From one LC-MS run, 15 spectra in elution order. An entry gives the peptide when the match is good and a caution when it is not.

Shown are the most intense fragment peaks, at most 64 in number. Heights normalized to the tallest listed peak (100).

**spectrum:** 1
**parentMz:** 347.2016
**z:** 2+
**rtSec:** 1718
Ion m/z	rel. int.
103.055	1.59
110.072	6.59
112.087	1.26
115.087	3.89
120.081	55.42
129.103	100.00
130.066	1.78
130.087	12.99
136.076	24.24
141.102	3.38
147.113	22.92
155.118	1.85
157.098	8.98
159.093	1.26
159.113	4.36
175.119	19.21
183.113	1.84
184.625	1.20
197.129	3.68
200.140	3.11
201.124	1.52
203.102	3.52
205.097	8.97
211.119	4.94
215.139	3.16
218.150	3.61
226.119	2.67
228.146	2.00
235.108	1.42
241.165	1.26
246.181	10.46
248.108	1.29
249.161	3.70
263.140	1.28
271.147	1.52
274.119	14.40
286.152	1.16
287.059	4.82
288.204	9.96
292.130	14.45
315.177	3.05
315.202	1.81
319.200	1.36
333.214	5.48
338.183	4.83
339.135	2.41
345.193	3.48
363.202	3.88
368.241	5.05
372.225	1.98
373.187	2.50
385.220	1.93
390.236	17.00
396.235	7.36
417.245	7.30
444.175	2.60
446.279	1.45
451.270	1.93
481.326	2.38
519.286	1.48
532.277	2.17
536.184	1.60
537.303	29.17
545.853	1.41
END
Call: GVFGSVK
Match probability: 85%
Close rivals: -
Modifications: none; Cleavages seen: 5 of 6; Observed mass: 692.389 Da
What each peak is:
imm. F	120.081
a2	129.103
y1-NH3	130.087
y1	147.113
b2	157.098
internal-FG	205.097
y2	246.181
internal-FGS-H2O	274.119
b3-H2O	286.152
internal-FGS	292.130
y3-H2O	315.202
y3	333.214
y4-H2O	372.225
y4	390.236
y5	537.303

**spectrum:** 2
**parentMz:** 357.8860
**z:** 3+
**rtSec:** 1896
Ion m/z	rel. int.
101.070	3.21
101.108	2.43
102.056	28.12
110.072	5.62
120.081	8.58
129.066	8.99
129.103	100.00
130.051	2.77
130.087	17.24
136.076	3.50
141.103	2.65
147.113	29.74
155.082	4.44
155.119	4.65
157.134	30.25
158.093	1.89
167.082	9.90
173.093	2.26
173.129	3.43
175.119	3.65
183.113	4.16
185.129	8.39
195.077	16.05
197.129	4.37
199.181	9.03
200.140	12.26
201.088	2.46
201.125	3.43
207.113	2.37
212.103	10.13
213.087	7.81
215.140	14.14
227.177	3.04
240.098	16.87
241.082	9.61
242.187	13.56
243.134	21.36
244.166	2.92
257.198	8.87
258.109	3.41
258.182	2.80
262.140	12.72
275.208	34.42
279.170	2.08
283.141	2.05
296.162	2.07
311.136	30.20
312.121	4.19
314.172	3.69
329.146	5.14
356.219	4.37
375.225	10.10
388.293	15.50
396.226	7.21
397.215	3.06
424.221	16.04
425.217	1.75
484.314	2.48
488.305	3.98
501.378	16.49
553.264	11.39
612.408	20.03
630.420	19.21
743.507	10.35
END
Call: no confident match
Observed mass: 1070.636 Da

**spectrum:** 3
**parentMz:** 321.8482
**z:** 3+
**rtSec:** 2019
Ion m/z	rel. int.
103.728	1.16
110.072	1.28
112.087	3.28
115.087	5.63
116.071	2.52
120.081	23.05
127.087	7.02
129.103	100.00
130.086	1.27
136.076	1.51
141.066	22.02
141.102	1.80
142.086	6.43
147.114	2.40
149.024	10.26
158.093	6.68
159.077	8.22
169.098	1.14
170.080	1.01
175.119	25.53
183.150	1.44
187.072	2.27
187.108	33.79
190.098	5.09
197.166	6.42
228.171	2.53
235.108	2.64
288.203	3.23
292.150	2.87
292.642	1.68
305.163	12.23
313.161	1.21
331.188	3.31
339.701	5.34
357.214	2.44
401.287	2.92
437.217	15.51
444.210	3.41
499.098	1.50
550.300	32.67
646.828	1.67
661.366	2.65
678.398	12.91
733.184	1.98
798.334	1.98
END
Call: ADVKIDFR
Match probability: 90%
Close rivals: -
Modifications: none; Cleavages seen: 5 of 7; Observed mass: 962.523 Da
What each peak is:
imm. R-NH3	112.087
imm. F	120.081
y1-NH3	158.093
a2	159.077
y1	175.119
b2	187.072
y2-NH3	305.163
b6-NH3(2+)	313.161
y5-NH3(2+)	331.188
y5(2+)	339.701
internal-KID	357.214
y3	437.217
y4	550.300
y5-NH3	661.366
y5	678.398

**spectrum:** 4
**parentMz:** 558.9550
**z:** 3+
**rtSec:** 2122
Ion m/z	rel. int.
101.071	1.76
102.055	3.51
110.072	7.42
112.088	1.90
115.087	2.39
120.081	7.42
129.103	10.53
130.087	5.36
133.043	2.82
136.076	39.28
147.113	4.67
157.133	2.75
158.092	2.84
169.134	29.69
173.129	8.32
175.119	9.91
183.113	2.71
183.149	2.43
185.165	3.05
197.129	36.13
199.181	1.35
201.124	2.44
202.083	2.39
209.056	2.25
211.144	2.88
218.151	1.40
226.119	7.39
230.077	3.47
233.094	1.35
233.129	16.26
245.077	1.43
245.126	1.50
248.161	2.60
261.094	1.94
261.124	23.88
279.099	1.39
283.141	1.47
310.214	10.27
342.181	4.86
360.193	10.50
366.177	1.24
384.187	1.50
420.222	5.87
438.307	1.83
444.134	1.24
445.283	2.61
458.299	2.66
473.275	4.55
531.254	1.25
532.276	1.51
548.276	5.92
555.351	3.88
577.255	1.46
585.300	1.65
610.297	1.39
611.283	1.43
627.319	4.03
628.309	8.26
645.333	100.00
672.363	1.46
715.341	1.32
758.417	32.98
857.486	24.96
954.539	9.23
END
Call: no confident match
Observed mass: 1673.843 Da
Some peaks fit a peptide that may have been co-isolated: YPVLPQGTSR (2+, m/z 559.31): y1 175.119, b2 261.124, b3 360.193, y4 420.222, b4 473.275, y5 548.276, y6 645.333, y7 758.417, y8 857.486, y9 954.539

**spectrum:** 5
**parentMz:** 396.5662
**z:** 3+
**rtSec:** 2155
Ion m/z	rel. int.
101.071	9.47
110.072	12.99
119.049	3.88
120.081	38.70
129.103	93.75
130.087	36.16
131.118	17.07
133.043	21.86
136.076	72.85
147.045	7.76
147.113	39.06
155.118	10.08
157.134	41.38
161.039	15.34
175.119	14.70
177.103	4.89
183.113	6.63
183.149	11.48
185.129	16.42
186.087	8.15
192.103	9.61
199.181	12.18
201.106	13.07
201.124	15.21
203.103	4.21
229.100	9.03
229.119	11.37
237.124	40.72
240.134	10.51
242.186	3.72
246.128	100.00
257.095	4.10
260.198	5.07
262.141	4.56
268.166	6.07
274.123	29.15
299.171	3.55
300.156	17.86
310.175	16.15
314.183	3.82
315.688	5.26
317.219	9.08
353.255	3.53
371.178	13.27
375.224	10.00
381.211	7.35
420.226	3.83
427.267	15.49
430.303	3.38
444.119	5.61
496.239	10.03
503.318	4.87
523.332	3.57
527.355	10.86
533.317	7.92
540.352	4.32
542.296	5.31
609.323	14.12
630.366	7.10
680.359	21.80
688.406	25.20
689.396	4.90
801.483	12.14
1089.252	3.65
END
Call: LC[Carbamidomethyl]IIGQKLDK
Match probability: 98%
Close rivals: -
Modifications: carbamidomethylation on C2; Cleavages seen: 7 of 9; Observed mass: 1186.677 Da
What each peak is:
imm. Q	101.071
y1-H2O	129.103
y1-NH3	130.087
imm. C(cam)	133.043
y1	147.113
a2	246.128
y2	262.141
b2	274.123
internal-IGQ	299.171
internal-GQK	314.183
y3	375.224
internal-IGQK	427.267
y4	503.318
y6	688.406
y7	801.483

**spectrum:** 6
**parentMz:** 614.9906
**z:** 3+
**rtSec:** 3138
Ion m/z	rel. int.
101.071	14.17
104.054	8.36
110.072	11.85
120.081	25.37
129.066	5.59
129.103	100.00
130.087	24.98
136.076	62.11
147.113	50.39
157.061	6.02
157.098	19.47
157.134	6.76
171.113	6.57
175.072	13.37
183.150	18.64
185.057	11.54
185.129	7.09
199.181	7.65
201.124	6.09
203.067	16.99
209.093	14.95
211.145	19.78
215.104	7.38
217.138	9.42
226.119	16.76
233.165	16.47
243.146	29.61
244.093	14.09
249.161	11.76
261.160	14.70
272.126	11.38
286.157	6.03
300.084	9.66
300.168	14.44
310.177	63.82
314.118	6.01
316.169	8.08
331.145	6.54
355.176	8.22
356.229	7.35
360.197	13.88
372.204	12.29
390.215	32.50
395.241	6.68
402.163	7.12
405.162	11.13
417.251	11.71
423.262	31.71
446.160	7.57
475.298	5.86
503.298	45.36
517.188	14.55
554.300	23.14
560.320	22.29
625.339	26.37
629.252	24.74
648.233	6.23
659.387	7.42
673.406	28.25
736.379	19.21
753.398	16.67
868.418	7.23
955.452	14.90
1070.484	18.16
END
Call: unknown
Observed mass: 1841.950 Da
Some peaks fit a peptide that may have been co-isolated: NKFIIGVDSDQAMLYK (3+, m/z 614.66): y1 147.113, b2 243.146, y2 310.177, b3 390.215, y3 423.262, b4 503.298, y4 554.300, y5 625.339, b6 673.406, y6 753.398, y7 868.418, y8 955.452, y9 1070.484

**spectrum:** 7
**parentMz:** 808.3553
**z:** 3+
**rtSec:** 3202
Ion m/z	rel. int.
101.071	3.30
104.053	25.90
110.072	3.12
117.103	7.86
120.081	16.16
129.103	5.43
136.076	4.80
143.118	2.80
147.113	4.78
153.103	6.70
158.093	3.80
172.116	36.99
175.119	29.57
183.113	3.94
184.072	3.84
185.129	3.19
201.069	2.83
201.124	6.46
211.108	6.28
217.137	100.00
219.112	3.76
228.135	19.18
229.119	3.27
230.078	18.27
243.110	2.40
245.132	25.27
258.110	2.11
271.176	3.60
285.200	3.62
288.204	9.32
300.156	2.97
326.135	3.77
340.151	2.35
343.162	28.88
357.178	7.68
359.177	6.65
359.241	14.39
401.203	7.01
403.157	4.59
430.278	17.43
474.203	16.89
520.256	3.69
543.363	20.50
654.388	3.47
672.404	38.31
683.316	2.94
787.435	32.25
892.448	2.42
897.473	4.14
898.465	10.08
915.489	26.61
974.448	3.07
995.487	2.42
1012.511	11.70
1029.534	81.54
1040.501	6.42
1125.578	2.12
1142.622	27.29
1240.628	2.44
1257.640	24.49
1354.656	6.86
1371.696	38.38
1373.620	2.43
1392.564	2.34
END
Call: unknown
Observed mass: 2422.044 Da
Some peaks fit a peptide that may have been co-isolated: MINDLNQDELAAIR (2+, m/z 808.41): y1 175.119, b2 245.132, y2 288.204, b3 359.177, y3 359.241, y4 430.278, b4 474.203, y5 543.363, y6 672.404, y7 787.435, y8 915.489, y9 1029.534, y10 1142.622, y11 1257.640

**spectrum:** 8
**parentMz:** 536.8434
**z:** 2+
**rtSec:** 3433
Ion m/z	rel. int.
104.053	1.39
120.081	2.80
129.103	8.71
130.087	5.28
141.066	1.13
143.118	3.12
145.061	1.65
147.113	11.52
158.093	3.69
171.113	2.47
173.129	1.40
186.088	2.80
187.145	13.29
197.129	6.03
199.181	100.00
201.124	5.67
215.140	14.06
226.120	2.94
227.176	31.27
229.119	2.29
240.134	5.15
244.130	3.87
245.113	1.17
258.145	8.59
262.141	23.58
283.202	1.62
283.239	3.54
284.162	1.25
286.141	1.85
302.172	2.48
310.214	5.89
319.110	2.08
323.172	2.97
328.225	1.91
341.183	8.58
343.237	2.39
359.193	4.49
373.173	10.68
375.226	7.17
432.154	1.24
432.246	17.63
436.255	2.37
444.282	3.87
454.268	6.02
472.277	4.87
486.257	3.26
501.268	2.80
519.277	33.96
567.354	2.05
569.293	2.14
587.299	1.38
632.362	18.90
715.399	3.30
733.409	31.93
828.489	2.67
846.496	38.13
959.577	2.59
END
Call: LLITSELRK
Match probability: 80%
Close rivals: ILPFLKVDK, 5%
Another sequence also explains some of the peaks.
Observed mass: 1071.672 Da
What each peak is (top candidate):
y1-NH3	130.087
y1	147.113
a2	199.181
b2	227.176
y5	632.362
y6-H2O	715.399
y6	733.409
y7-H2O	828.489
y7	846.496
y8	959.577

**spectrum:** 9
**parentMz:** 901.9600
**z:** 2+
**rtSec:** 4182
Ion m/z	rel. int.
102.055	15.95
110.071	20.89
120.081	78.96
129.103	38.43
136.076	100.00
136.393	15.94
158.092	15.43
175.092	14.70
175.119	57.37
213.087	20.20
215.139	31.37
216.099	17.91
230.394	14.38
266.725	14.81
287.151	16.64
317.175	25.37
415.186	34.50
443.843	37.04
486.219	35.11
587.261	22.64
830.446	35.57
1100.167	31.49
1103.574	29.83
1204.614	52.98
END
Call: DDIAAITAAMAQGTGLQR
Match probability: 90%
Close rivals: -
Modifications: none; Cleavages seen: 6 of 17; Observed mass: 1801.905 Da
What each peak is:
y1-NH3	158.092
y1	175.119
internal-GTG	216.099
b4	415.186
b5	486.219
y8	830.446
y11	1103.574
y12	1204.614

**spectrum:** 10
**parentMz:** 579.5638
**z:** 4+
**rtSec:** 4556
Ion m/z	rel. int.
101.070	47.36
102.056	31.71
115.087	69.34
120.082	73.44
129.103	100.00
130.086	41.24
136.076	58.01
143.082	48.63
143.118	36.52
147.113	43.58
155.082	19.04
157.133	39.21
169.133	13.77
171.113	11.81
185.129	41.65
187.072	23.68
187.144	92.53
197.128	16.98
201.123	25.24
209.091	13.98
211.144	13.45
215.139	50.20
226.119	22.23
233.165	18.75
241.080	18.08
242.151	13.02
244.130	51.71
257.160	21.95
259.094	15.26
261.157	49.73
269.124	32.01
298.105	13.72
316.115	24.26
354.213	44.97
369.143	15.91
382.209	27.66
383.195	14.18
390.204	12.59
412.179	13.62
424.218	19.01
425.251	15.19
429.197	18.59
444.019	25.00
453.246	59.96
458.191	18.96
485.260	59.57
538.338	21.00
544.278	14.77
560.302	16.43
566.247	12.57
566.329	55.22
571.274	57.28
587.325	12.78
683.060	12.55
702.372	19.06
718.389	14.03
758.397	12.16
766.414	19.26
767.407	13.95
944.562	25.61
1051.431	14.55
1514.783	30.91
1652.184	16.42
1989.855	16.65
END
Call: no confident match
Observed mass: 2314.226 Da

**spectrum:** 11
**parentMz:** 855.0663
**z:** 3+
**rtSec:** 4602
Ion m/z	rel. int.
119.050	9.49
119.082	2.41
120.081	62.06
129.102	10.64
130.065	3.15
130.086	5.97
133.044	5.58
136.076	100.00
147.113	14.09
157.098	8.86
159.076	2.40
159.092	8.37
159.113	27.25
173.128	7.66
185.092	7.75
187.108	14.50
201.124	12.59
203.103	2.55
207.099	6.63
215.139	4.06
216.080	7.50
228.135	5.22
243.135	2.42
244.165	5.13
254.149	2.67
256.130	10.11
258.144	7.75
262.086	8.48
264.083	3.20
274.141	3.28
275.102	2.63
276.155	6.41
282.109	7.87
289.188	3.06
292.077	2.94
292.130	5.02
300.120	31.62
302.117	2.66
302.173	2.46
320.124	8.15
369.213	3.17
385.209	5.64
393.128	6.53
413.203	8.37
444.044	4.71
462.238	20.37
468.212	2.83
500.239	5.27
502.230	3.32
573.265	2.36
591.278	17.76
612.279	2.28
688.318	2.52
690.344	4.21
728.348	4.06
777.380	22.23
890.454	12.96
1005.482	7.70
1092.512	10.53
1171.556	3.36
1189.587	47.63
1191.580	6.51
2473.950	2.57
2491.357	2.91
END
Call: unassigned
Observed mass: 2562.177 Da

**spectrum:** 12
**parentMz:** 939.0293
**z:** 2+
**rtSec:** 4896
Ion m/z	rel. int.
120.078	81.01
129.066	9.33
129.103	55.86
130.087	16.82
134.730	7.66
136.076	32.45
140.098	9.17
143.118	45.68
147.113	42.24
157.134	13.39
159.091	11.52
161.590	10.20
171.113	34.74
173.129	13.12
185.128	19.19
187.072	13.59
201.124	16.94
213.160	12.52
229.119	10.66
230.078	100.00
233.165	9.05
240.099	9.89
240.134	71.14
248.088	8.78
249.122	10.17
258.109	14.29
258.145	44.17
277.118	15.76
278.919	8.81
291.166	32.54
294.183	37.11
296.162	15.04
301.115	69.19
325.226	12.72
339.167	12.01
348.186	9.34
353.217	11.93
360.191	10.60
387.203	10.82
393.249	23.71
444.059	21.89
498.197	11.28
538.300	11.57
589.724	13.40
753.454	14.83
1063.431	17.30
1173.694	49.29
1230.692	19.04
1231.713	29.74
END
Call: GLSLFEGPPTTITGLVFK
Match probability: 90%
Close rivals: -
Modifications: none; Cleavages seen: 7 of 17; Observed mass: 1876.044 Da
What each peak is:
imm. F	120.078
y1-H2O	129.103
y1-NH3	130.087
a2	143.118
y1	147.113
b2	171.113
internal-LS-CO	173.129
internal-EG	187.072
internal-LS	201.124
internal-LV	213.160
b3-H2O	240.134
internal-FE-CO	249.122
b3	258.145
internal-FE	277.118
y2	294.183
internal-PPT	296.162
b4-H2O	353.217
y3	393.249
y11	1173.694
y12	1230.692

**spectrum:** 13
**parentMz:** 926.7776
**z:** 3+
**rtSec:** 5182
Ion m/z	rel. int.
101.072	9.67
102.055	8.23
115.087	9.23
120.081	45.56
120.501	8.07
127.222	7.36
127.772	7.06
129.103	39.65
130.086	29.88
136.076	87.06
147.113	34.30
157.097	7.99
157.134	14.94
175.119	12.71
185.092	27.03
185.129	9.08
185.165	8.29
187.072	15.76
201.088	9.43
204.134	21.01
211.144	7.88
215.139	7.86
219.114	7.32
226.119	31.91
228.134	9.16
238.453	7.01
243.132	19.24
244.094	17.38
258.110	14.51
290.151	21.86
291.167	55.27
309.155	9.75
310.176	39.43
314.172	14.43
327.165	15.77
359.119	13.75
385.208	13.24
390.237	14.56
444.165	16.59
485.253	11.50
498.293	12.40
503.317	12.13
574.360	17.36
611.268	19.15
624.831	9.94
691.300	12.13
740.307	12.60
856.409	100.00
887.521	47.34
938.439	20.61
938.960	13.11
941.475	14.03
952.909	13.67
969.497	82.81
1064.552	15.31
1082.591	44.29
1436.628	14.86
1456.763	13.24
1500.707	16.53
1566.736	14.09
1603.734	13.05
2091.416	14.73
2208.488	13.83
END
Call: no reliable match
Observed mass: 2777.311 Da
Some peaks fit a peptide that may have been co-isolated: EAVGRDVEILTTTDYNIALEALVSGK (3+, m/z 926.49): y1 147.113, b2 201.088, y2 204.134, y3 291.167, y4 390.237, y5 503.317, y6 574.360, y9 887.521, b9 969.497, b10 1082.591

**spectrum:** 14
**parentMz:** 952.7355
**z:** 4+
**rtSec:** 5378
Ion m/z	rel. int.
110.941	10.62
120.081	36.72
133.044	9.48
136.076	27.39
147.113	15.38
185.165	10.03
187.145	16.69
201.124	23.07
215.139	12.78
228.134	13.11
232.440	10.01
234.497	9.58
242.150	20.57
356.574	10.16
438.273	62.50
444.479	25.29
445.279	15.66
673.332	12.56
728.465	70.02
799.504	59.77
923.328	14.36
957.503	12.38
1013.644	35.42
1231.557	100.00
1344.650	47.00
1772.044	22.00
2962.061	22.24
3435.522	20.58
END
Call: VLDTLREEC[Carbamidomethyl]DIPVWHDDAQGTAC[Carbamidomethyl]ITLAGLLNALK
Match probability: 60%
Close rivals: -
Observed mass: 3806.913 Da
What each peak is:
imm. C(cam)	133.044
y1	147.113
a2	185.165
internal-TL-CO	187.145
internal-TL	215.139
internal-LN	228.134
internal-LAG	242.150
y4	445.279
y7	728.465
y8	799.504
y10	1013.644
b10	1231.557
b11	1344.650

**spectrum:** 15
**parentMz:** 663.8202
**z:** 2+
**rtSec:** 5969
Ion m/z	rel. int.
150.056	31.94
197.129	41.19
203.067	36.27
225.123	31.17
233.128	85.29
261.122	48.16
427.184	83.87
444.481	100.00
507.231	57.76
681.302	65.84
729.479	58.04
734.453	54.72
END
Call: no confident match
Observed mass: 1325.626 Da

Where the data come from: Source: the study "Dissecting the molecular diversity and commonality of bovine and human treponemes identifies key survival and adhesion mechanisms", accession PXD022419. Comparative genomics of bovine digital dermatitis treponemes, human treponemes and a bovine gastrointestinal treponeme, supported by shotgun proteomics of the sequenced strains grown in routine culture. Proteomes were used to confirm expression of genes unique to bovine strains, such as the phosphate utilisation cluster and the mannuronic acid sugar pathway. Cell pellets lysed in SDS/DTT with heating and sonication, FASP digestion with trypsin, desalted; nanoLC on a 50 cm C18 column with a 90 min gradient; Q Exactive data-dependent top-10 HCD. Conditions of this sample: material: cell pellet. Protein digestion was performed with trypsin. Mass spectrometer: Q Exactive.